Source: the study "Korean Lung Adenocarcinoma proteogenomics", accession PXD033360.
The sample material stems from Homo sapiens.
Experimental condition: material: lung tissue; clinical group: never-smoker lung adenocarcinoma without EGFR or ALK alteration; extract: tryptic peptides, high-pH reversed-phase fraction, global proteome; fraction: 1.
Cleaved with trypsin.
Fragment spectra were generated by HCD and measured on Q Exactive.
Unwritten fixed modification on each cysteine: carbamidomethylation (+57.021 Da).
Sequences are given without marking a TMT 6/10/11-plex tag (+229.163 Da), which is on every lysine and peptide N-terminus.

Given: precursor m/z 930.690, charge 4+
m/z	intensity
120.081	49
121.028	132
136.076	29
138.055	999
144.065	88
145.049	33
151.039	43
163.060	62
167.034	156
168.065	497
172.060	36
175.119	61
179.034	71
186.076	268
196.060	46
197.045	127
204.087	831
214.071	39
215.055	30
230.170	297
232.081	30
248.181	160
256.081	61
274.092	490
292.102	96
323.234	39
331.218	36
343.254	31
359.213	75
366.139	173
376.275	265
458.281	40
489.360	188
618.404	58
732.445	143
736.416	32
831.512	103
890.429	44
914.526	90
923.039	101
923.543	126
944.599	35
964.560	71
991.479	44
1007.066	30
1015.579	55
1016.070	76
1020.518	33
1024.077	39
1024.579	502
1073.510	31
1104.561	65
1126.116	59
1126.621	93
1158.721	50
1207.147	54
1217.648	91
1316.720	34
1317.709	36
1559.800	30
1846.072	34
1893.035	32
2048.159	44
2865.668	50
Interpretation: EVN[+1872.6505]DTLLVNELK as its M+2 isotope (confidence 90%)
Modified residues: an N-glycan of composition HexNAc3Hex6NeuAc1 on N3 | Chemical formula: C147[13C]8H259N21[15N]2O79 | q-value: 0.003 | Source protein: Periostin (POSTN, Q15063) | Residues: 597-608 | Residues the ladder does not order: N3-D4, T5-L6
Annotation:
120.081	49	?
121.028	132	?
136.076	29	?
138.055	999	oxonium HexNAc fragment
144.065	88	oxonium HexNAc fragment
145.049	33	?
151.039	43	?
163.060	62	?
167.034	156	?
168.065	497	oxonium HexNAc-2H2O
172.060	36	?
175.119	61	?
179.034	71	?
186.076	268	oxonium HexNAc-H2O
196.060	46	?
197.045	127	?
204.087	831	oxonium HexNAc
214.071	39	?
215.055	30	?
230.170	297	whole tag
232.081	30	?
248.181	160	?
256.081	61	?
274.092	490	oxonium NeuAc-H2O
292.102	96	oxonium NeuAc
323.234	39	?
331.218	36	a1
343.254	31	?
359.213	75	b1
366.139	173	oxonium HexHexNAc
376.275	265	y1
458.281	40	b2
489.360	188	y2
618.404	58	y3
732.445	143	y4
736.416	32	?
831.512	103	y5
890.429	44	?
914.526	90	?
923.039	101	Y0^2
923.543	126	Y0^2 13C
944.599	35	y6
964.560	71	?
991.479	44	?
1007.066	30	?
1015.579	55	?
1016.070	76	?
1020.518	33	?
1024.077	39	?
1024.579	502	Y1^2
1073.510	31	?
1104.561	65	?
1126.116	59	Y2^2
1126.621	93	Y2^2 13C
1158.721	50	y8
1207.147	54	Y3^2
1217.648	91	?
1316.720	34	?
1317.709	36	?
1559.800	30	?
1846.072	34	?
1893.035	32	?
2048.159	44	Y1
2865.668	50	?